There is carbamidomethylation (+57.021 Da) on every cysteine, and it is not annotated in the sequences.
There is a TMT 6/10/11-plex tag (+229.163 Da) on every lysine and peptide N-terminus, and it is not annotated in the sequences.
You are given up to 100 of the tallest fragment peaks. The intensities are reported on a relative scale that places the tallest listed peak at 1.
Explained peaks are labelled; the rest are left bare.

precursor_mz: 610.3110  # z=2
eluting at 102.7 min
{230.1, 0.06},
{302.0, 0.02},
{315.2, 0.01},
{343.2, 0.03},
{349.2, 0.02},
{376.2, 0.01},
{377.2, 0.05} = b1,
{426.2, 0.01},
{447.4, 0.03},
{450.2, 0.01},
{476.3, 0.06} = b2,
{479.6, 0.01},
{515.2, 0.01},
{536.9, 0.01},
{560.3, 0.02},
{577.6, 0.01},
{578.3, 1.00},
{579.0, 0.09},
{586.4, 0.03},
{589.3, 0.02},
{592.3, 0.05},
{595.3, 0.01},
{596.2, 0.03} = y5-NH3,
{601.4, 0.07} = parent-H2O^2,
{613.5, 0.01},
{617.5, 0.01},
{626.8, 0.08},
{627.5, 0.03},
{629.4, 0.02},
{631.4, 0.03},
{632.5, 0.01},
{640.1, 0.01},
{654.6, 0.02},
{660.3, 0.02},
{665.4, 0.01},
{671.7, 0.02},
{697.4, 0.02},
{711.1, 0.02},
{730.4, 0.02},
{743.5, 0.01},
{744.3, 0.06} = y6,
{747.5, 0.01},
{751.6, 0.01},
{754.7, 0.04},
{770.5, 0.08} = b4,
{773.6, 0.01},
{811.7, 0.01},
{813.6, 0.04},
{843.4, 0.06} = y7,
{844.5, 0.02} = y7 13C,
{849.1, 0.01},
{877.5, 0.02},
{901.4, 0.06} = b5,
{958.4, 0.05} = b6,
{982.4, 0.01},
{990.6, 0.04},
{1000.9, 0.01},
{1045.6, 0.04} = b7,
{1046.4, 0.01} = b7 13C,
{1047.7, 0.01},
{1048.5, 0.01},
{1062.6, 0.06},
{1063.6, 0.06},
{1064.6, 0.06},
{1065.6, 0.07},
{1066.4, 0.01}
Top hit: FVMYMGSR 99%
Modified residues: only the fixed ones | Molecular formula: C52[13C]4H87N12[15N]O13S2 | Calculated monoisotopic mass: 1218.6092 Da | Precursor mass error: -1.5 ppm | Intensity explained: 20% | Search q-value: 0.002 | Protein's organism: Homo sapiens | Precursor neutral mass: 1218.607 Da | Stretches of unproven order: M3-Y4

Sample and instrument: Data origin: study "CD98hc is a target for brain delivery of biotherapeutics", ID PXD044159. This one is from Homo sapiens. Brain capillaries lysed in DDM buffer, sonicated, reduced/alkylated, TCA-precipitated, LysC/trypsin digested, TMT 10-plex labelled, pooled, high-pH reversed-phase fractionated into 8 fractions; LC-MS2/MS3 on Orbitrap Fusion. Proteins were digested with trypsin. Data were collected with CID fragmentation on Orbitrap Fusion. Low-resolution MS/MS; allow 0.5 m/z on fragment masses.